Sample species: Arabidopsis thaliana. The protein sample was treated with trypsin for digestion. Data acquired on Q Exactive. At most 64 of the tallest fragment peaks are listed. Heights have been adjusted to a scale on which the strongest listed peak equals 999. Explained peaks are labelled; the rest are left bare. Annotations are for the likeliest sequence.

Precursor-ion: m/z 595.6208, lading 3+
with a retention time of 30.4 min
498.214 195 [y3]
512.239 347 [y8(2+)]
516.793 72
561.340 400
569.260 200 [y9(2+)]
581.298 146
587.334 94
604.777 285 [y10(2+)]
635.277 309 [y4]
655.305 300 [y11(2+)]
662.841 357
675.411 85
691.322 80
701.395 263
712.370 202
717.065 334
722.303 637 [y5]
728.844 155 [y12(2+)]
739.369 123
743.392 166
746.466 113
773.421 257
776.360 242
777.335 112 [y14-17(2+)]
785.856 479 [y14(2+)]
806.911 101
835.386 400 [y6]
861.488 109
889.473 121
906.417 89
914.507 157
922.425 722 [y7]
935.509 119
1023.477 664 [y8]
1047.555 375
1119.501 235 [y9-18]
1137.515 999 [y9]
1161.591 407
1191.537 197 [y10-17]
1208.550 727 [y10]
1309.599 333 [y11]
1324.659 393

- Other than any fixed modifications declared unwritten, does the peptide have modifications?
  Yes, the peptide carries carbamidomethylation on C15.

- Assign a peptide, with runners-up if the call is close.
  LTGGFTANTSLSHYC[Carbamidomethyl]R (very strong)

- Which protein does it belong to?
  Ribulose bisphosphate carboxylase large chain (rbcL, O03042), residues 270 to 285.

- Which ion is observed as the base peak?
  The peak at m/z 1137.515 is y9: the last 9 residues (NTSLSHYCR), charge 1+.

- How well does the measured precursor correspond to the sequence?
  The computed m/z is 595.6177; the error is therefore +5.3 ppm.